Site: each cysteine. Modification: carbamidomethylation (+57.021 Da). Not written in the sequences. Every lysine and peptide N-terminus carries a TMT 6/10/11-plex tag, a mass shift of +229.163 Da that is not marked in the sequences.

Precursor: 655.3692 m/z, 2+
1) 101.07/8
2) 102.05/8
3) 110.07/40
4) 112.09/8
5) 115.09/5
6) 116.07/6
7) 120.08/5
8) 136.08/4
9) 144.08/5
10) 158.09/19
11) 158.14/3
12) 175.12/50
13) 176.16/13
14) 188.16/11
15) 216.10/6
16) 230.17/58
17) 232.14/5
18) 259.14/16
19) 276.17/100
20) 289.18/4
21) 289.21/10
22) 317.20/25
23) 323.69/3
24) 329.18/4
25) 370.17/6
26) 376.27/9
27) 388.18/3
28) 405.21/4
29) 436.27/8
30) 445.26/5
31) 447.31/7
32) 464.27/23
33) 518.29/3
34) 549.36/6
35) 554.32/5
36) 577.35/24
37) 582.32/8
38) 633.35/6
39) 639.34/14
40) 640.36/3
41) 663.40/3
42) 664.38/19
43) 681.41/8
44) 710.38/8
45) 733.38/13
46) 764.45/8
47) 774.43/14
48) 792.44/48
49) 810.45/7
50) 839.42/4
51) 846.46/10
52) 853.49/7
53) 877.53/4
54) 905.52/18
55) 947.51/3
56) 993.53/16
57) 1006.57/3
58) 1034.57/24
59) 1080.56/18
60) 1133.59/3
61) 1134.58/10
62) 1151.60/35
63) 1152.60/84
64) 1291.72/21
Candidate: SFLSQIETR [confident]
PTMs: only the fixed ones
Chemical formula: C55[13C]4H97N14[15N]O18
Calculated monoisotopic mass: 1308.7241 Da
Intensity explained: 60%
Cleavages seen: 8 of 8
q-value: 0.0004
Organism: Nematostella vectensis
Order not fixed by the main ion series: none
Assignments: 101.07 is immonium Q; 102.05 is immonium E; 112.09 is immonium R-NH3; 120.08 is immonium F; 158.09 is y1-NH3; 175.12 is y1; 216.10 is int. SQ; 230.17 is tag ion; 259.14 is y2-NH3; 276.17 is y2; 289.21 is a1; 317.20 is b1; 329.18 is int. LSQ; 388.18 is y3-NH3; 405.21 is y3; 436.27 is a2; 464.27 is b2; 518.29 is y4; 549.36 is a3; 577.35 is b3; 664.38 is b4; 733.38 is y6; 764.45 is a5; 774.43 is b5-H2O; 792.44 is b5; 846.46 is y7; 877.53 is a6; 905.52 is b6; 993.53 is y8; 1006.57 is a7; 1034.57 is b7

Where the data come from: Sample: Nematostella vectensis. Sample conditions: material: decellularized mesoglea (extracellular matrix). Digestion protease: trypsin. Instrument = Q Exactive.